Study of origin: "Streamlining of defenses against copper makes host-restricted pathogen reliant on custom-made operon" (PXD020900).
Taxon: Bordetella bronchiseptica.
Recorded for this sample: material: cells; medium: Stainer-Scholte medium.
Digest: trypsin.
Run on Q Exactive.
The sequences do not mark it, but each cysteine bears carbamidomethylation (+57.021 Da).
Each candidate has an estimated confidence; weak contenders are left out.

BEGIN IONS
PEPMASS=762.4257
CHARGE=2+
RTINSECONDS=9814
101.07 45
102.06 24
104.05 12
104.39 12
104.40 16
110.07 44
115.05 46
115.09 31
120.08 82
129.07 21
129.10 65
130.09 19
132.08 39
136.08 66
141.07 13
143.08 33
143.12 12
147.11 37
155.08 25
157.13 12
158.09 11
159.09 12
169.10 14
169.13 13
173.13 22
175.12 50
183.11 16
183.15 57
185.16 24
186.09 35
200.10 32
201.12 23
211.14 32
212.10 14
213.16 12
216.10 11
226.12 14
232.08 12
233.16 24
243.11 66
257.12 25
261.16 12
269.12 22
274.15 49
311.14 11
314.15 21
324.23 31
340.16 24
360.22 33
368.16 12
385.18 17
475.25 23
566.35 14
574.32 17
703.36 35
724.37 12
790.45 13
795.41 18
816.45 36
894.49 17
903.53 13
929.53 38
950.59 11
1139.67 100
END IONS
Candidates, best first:
* AAGGQPILLEVDGGVK: 99%
Mods: none
Error: +0.9 ppm
Matched intensity: 46%
Bond coverage: 11 of 15
Protein match: Ribulose-phosphate 3-epimerase (rpe, A0ABR4RLI6)
Order not shown by the fragments: P6-I7, G13-V15
Marked peaks:
  101.07 immonium Q
  102.06 immonium E
  115.09 a2
  129.10 y1-18
  130.09 y1-17
  143.08 b2
  147.11 y1
  186.09 internal AGG
  200.10 b3
  243.11 internal GGQ
  257.12 b4
  314.15 internal AGGQ
  324.23 internal PIL
  340.16 internal GGQP
  360.22 y4
  368.16 b5-17
  385.18 b5
  475.25 y5
  566.35 internal PILLE
  574.32 y6
  703.36 y7
  816.45 y8
  929.53 y9
  1139.67 y11